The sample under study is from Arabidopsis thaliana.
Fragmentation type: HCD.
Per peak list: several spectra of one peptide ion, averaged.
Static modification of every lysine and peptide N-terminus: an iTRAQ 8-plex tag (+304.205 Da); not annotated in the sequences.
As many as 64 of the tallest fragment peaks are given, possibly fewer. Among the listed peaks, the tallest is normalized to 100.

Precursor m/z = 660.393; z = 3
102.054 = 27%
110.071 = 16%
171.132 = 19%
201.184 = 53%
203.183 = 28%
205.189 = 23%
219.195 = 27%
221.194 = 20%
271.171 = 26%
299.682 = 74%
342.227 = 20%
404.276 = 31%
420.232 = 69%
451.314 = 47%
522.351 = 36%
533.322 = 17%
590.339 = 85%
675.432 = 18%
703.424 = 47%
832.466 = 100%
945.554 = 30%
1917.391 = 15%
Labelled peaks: 102.054 = Imm-E, 420.232 = b1+, 451.314 = y1+, 522.351 = y2+, 533.322 = b2+, 590.339 = b3+, 675.432 = y4-NH3+, 703.424 = b4+, 832.466 = b5+, 945.554 = b6+
Candidates, best first:
1) DLGLELVENGLAK, 0.99
Elemental formula: C74[13C]14H151N21[15N]2O27
Monoisotopic mass: 1978.1560 Da
Residues whose order the peaks leave open: V7-L11